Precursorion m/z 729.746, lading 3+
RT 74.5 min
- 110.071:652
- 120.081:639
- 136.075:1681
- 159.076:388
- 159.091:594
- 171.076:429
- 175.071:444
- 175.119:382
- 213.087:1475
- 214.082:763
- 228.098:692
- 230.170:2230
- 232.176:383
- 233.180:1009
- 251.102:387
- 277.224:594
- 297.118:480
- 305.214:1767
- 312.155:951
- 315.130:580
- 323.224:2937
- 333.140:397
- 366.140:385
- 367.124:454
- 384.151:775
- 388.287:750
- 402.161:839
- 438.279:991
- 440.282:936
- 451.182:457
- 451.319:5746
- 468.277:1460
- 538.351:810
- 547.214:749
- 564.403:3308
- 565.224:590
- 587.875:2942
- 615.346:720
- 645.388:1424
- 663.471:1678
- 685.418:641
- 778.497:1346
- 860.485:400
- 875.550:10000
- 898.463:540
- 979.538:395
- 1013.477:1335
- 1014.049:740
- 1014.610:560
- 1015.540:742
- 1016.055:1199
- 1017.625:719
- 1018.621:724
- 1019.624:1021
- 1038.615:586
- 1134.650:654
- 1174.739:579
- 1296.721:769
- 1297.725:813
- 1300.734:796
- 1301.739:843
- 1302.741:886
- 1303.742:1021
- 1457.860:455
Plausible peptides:
1. [TMTpro]-YFDPAN[Deamidated]GK[TMTpro]FSK[TMTpro] | 99%
PTMs: a TMTpro tag on the N-terminus, deamidation on N6, a TMTpro tag on K8 and a TMTpro tag on K11; Formula: C84[13C]21H158N16[15N]6O27; Theoretical neutral mass: 2186.2193 Da; Backbone bonds with an ion: 8 of 10; Species: Homo sapiens; Precursor neutral mass: 2186.216 Da; Residues whose order the peaks leave open: P4-A5, G7-K8
Peak assignments:
120.081  immonium F
136.075  immonium Y
305.214  tag ion
440.282  a1
451.319  y1
468.277  b1
538.351  y2
587.875  y5++
615.346  b2
645.388  y6++
685.418  y3
860.485  y10++
898.463  b5
1174.739  y5
1457.860  y8

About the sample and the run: Sample: Homo sapiens. The protease used was trypsin. Instrument: Orbitrap Exploris 480; fragmentation: HCD.